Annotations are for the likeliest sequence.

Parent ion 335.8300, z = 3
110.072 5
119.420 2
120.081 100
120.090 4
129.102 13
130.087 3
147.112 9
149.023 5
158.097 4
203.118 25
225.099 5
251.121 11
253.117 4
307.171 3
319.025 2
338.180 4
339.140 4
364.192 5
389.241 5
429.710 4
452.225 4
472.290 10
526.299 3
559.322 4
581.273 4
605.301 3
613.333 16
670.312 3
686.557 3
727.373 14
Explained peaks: 110.072 [Imm-H], 120.081 [Imm-F], 129.102 [y1-H2O], 130.087 [y1-NH3], 147.112 [y1], 225.099 [int. SH], 251.121 [a2], 307.171 [y5++], 338.180 [int. SHL], 339.140 [int. NSH], 364.192 [y6++], 389.241 [y3], 429.710 [y7++], 452.225 [int. NSHL], 526.299 [y4], 613.333 [y5], 727.373 [y6]
Sequence: FMNSHLQ[+0.9840]K (0.90)
Modifications: deamidation on Q7
Theoretical neutral mass: 1004.4750 Da
Mass error: -6.7 ppm
Bond coverage: 6 of 7
From protein: Probable ATP-dependent RNA helicase DDX6 (DDX6, P26196)
Organism: Homo sapiens
Observed mass: 1004.468 Da

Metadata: The material is from Homo sapiens. Enzyme used for proteolysis: trypsin. Fragmentation = HCD.